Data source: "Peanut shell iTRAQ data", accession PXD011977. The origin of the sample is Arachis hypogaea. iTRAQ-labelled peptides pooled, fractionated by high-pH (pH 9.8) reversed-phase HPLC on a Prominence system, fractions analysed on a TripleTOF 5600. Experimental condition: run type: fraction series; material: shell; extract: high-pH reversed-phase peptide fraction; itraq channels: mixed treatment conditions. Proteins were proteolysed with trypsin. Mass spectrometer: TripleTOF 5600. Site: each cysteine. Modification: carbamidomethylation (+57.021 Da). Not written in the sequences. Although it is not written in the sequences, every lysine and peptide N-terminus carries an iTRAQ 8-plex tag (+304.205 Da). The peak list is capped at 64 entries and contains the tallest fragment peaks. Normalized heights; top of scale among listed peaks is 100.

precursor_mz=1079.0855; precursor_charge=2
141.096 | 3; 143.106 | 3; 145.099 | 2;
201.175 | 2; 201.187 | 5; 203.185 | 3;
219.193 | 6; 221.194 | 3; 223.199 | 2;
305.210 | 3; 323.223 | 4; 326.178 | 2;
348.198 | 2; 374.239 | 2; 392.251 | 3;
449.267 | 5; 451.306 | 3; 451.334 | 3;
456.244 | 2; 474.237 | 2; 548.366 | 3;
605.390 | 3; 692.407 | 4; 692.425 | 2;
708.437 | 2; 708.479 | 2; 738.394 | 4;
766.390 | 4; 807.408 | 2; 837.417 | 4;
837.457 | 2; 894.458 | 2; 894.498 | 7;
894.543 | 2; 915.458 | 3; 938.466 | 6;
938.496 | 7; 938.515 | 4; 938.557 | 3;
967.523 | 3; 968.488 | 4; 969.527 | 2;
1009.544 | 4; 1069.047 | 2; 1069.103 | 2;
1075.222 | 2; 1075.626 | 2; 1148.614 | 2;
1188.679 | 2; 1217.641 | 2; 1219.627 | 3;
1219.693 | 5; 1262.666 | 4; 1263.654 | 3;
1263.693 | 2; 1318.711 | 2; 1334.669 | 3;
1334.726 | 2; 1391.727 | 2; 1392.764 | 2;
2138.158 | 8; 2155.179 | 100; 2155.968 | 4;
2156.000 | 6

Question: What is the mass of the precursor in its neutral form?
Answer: The expression (m/z − 1.00728) × 2 evaluates to 2156.156 Da.

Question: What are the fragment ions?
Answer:
- y6, 894.498
- b7, 938.496
- b2, 449.267
- b5, 766.390
- y7, 1009.544
- b1, 392.251
- b11, 1334.669
- intact tag, 305.210
- y3, 605.390
- b10, 1263.654
- y2, 548.366
- b9, 1148.614
- b6, 837.457
- y11, 1391.727
- y4, 692.425

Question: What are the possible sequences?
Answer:
1. SGPGYATPLDAMSGPK | confident

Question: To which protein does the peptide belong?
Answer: Selenium-binding protein (Ahy_B03g068764, A0A445AAR7), residues 29 to 44 (other genes whose proteins hold it: 1).

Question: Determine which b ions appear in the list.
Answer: b1, b2, b5, b6, b7, b9, b10 and b11.

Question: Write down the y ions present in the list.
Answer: y2, y3, y4, y6, y7 and y11.

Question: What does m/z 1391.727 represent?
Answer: Assignment for m/z 1391.727: y11, i.e. the last 11 residues (ATPLDAMSGPK), charge 1+.